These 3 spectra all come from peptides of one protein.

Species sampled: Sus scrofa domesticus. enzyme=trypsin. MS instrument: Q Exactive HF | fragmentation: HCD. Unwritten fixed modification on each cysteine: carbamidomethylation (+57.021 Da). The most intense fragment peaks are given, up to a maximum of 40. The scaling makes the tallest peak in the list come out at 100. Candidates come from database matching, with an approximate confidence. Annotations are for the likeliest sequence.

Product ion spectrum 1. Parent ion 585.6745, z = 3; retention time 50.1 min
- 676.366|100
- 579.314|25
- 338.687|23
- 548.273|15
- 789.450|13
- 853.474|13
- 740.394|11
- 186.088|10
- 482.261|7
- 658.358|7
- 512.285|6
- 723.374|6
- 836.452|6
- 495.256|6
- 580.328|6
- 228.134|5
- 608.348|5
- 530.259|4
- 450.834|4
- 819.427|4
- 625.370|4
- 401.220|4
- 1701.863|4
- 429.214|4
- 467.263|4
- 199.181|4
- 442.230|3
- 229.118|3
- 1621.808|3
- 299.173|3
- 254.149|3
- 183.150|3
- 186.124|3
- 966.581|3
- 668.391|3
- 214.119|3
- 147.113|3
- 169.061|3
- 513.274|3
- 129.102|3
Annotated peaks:
147.113  y1 +K
482.261  y4 +SFT
579.314  y5 +P
676.366  y6 +P
338.687  y6²⁺
789.450  y7 +I
186.088  b2 +AN
299.173  b3 +I
512.285  b5 +NV
625.370  b6 +L
740.394  b7 +D
853.474  b8 +L
129.102  y1-H2O
658.358  y6-H2O
169.061  b2-NH3
495.256  b5-NH3
608.348  b6-NH3
723.374  b7-NH3
836.452  b8-NH3
186.124  int. NV-CO
214.119  int. NV
228.134  int. NI
229.118  int. LD
429.214  int. PPSF
442.230  int. NVLD
530.259  int. PPSFT
Assignment: ANINVLDLIIPPSFTK (0.99)

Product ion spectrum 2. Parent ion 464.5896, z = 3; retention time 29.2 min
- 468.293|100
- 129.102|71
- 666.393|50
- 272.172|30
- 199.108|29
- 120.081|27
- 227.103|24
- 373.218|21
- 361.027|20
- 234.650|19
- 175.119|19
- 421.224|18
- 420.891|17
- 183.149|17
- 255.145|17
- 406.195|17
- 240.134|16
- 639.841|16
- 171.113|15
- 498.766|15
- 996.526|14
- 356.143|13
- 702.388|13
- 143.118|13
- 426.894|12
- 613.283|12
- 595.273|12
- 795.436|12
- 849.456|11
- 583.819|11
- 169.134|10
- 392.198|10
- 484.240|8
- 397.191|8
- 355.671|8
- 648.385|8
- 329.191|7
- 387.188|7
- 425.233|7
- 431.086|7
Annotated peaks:
175.119  y1 +R
272.172  y2 +P
468.293  y4 +PV
234.650  y4²⁺
666.393  y6 +PT
795.436  y7 +E
639.841  y11²⁺
426.894  y11³⁺
255.145  y2-NH3
648.385  y6-H2O
183.149  a2
356.143  int. PEE
387.188  int. EEK
484.240  int. PEEK
613.283  int. PEEKE
Assignment: IPEEKEPTPVPR (0.99)

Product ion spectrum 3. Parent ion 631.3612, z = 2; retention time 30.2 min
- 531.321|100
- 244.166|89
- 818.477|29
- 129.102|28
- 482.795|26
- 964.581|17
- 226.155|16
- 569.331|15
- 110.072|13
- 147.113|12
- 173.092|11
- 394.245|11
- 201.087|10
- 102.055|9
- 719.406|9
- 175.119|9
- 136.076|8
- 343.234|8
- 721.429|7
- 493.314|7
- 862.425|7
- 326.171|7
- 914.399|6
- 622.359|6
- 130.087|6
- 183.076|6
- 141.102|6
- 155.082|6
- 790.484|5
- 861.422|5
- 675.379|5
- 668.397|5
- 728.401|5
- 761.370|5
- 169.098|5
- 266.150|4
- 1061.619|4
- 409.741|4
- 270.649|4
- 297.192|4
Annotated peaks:
147.113  y1 +K
244.166  y2 +P
343.234  y3 +V
569.331  y5 +PE
668.397  y6 +V
964.581  y9 +PAK
482.795  y9²⁺
531.321  y10²⁺ +P
201.087  b2 +EA
129.102  y1-H2O
130.087  y1-NH3
226.155  y2-H2O
183.076  b2-H2O
675.379  b7-H2O
102.055  a1
173.092  a2
622.359  precursor-H2O²⁺
141.102  int. AP-CO
169.098  int. AP
266.150  int. APP
297.192  int. PAK
326.171  int. VPE
394.245  int. PPAK
493.314  int. PPAKV
Assignment: EAPPAKVPEVPK (0.99)

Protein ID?
Titin (A0A480SN35).